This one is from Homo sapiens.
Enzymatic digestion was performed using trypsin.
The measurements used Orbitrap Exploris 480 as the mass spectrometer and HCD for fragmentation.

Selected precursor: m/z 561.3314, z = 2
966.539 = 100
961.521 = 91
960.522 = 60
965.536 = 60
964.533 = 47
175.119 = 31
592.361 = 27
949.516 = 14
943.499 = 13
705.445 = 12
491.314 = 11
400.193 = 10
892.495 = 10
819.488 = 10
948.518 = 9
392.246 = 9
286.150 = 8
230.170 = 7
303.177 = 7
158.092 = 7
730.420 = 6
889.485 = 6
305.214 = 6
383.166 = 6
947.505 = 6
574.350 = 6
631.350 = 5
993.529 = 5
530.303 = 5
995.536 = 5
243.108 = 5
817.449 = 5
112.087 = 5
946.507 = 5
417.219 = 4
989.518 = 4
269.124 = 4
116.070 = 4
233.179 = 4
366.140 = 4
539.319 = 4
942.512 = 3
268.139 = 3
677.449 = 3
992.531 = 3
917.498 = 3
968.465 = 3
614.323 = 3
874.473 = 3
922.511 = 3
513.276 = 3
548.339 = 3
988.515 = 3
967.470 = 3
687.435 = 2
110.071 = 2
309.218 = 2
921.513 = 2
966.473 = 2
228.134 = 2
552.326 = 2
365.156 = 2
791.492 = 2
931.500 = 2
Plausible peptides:
- (tmtpro)-SVTLNQR, probability 99%
Chemical formula: C41[13C]7H85N13[15N]2O15
Precursor error: -3.8 ppm
Share of listed intensity explained: 26%
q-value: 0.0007
Precursor neutral mass: 1120.648 Da
Labelled peaks: 112.087 -> imm R-17, 158.092 -> y1-17, 175.119 -> y1, 286.150 -> y2-17, 303.177 -> y2, 305.214 -> intact tag, 392.246 -> b1, 400.193 -> y3-17, 417.219 -> y3, 491.314 -> b2, 513.276 -> y4-17, 530.303 -> y4, 552.326 -> p-18(2+), 574.350 -> b3-18, 592.361 -> b3, 614.323 -> y5-17, 631.350 -> y5, 677.449 -> a4, 687.435 -> b4-18, 705.445 -> b4, 730.420 -> y6, 791.492 -> a5, 819.488 -> b5